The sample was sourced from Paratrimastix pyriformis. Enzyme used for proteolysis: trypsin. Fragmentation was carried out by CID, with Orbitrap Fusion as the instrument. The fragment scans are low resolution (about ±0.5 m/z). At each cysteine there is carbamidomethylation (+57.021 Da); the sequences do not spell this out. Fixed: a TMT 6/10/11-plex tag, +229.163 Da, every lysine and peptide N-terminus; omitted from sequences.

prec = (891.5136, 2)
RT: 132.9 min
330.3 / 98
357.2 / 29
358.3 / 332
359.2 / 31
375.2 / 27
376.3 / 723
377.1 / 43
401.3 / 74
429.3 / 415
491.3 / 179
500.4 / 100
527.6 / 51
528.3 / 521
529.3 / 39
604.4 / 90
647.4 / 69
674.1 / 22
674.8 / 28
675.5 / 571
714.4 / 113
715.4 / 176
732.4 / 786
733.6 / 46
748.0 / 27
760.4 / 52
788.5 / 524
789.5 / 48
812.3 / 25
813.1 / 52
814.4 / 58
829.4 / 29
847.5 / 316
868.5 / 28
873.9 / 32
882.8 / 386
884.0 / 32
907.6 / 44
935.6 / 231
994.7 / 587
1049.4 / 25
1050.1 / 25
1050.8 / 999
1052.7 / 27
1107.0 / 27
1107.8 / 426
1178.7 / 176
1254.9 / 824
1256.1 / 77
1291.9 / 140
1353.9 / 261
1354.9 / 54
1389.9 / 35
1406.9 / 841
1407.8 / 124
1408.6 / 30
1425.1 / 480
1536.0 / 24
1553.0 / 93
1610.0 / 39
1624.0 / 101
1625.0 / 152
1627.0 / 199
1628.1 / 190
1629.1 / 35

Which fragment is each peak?
376.3 y1 +K; 491.3 y2 +D; 604.4 y3 +L; 732.4 y4 +Q; 847.5 y5 +D; 994.7 y6 +F; 1107.8 y7 +L; 1254.9 y8 +F; 1353.9 y9 +V; 1425.1 y10 +A; 358.3 b1 +Q; 429.3 b2 +A; 528.3 b3 +V; 675.5 b4 +F; 788.5 b5 +L; 935.6 b6 +F; 1050.8 b7 +D; 1178.7 b8 +Q; 1291.9 b9 +L; 1406.9 b10 +D; 714.4 y4-H2O; 715.4 y4-NH3; 829.4 y5-H2O; 1389.9 b10-NH3; 330.3 a1; 401.3 a2; 500.4 a3; 647.4 a4; 907.6 a6; 882.8 prec-H2O²⁺; 359.2 b1 isotope; 529.3 b3 isotope; 733.6 y4 isotope; 789.5 b5 isotope; 1354.9 y9 isotope; 1407.8 b10 isotope

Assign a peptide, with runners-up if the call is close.
QAVFLFDQLDK (prob. 99%)

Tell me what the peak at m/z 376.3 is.
m/z 376.3 is due to y1, that is, the last residue (K), charge 1+.

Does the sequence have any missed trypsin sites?
None.